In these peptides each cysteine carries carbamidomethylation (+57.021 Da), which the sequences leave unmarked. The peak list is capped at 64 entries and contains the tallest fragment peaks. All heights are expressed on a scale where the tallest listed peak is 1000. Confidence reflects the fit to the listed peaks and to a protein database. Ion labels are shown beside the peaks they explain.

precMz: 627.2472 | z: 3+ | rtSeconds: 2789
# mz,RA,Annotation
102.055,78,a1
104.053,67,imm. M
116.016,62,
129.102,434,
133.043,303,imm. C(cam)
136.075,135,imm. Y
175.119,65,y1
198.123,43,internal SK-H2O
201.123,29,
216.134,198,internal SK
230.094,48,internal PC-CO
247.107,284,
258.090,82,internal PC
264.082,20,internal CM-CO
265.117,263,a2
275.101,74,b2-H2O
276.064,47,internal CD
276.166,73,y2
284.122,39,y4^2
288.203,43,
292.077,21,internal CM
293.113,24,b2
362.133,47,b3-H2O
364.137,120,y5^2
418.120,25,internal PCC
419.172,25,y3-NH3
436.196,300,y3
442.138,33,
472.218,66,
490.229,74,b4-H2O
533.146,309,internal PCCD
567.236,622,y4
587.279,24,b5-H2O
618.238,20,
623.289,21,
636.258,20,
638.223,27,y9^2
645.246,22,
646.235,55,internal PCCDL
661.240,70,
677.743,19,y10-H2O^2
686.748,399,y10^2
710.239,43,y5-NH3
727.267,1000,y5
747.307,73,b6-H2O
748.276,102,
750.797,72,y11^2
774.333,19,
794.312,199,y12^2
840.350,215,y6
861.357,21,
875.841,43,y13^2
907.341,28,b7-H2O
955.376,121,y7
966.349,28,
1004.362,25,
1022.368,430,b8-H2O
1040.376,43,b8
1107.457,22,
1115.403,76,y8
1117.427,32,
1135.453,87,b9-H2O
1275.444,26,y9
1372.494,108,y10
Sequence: EYSKPCCDLCMCTR, 99%
PTMs: only the fixed ones
Calculated mass: 1878.7191 Da
Precursor error: +0.3 ppm
Precursor neutral mass: 1878.720 Da
Termini: one end was not made by the enzyme
Stretches of unproven order: none

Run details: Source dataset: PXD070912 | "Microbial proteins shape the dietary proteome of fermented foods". Experimental condition: material: tempeh; extract: SDS lysate, S-Trap tryptic peptides. Protease for the digest: trypsin. The measurements used Orbitrap Exploris 480 as the mass spectrometer and HCD for fragmentation.